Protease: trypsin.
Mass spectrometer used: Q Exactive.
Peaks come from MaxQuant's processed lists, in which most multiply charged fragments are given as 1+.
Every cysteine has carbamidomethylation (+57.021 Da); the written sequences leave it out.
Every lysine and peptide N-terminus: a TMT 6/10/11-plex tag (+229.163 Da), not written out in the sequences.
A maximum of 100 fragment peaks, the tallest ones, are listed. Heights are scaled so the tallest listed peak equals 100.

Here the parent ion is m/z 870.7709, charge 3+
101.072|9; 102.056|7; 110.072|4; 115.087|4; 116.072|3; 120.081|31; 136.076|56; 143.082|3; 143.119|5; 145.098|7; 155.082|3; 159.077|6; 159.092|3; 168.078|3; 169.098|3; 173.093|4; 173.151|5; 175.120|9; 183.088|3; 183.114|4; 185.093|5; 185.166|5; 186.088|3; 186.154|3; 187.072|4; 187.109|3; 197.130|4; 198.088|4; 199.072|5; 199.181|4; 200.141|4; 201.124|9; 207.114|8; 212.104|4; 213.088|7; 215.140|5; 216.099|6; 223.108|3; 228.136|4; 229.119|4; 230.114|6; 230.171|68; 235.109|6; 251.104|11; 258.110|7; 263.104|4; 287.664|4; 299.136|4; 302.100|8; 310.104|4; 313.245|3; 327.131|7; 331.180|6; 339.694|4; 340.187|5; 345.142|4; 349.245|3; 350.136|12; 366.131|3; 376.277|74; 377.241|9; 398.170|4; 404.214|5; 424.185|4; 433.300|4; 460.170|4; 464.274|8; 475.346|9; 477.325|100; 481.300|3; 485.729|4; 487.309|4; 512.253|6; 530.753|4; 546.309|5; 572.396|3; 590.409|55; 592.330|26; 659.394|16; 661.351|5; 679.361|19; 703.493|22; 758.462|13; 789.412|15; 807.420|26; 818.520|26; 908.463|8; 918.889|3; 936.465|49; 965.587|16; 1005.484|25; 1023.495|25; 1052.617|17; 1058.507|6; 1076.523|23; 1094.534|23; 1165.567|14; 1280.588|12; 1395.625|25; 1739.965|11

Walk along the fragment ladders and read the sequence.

With m/z 870.7709 and charge 3+, the precursor has a neutral mass of 2609.291 Da.

y series, read from the C-terminus, beginning at water plus a proton (19.018):
y1 376.277: +357.259 = K(+229.16)
y2 477.325: +101.048 = T
y3 590.409: +113.084 = L/I
y4 703.493: +113.084 = L/I
y5 818.520: +115.027 = D
y6 965.587: +147.067 = F
y7 1052.617: +87.030 = S
Interval from the last y ion to the full peptide (MH+): 1557.68 = a gap, left open

b series from the N-terminal end, starting value H+ (1.007):
b1 377.241: +376.234 = F with the terminal +229.16
b2 464.274: +87.033 = S
b3 592.330: +128.056 = Q
b4 679.361: +87.031 = S
b5 807.420: +128.059 = Q
b6 936.465: +129.045 = E
b7 1023.495: +87.030 = S
b8 1094.534: +71.039 = A
b9 1165.567: +71.033 = A
b10 1280.588: +115.021 = D
b11 1395.625: +115.037 = D

b 1395.625 plus y 1052.617 differs from the neutral mass plus two protons by 163.06 = Y

For the matched peptide, FSQSQESAADDYSFDLLTK, the calculated mass is 2609.290 Da. Telling L from I takes more than these masses.

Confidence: almost certain, 99%
Peak annotations: 101.072 Q immonium, 102.056 E immonium, 115.087 internal AA-CO, 120.081 F immonium, 136.076 Y immonium, 143.082 internal AA, 159.077 internal SA, 187.072 internal AD, 197.130 internal LT-H2O, 198.088 internal SQ-H2O, 201.124 internal DL-CO, 207.114 internal SF-CO, 212.104 internal SAA-H2O, 215.140 internal LT, 216.099 internal SQ, 223.108 internal YS-CO, 229.119 internal DL, 230.114 internal SAA, 230.171 intact tag, 235.109 internal SF, 251.104 internal YS, 258.110 internal QE, 263.104 internal FD, 302.100 internal ADD, 327.131 internal SQE-H2O, 345.142 internal SQE, 349.245 a1, 350.136 internal SFD, 366.131 internal DYS, 376.277 y1, 377.241 b1, 398.170 internal YSF, 464.274 b2, 477.325 y2, 572.396 y3-H2O, 590.409 y3, 592.330 b3, 661.351 b4-H2O, 679.361 b4, 703.493 y4, 789.412 b5-H2O, 807.420 b5, 818.520 y5, 908.463 a6, 936.465 b6, 965.587 y6, 1005.484 b7-H2O, 1023.495 b7, 1052.617 y7, 1076.523 b8-H2O, 1094.534 b8, 1165.567 b9, 1280.588 b10, 1395.625 b11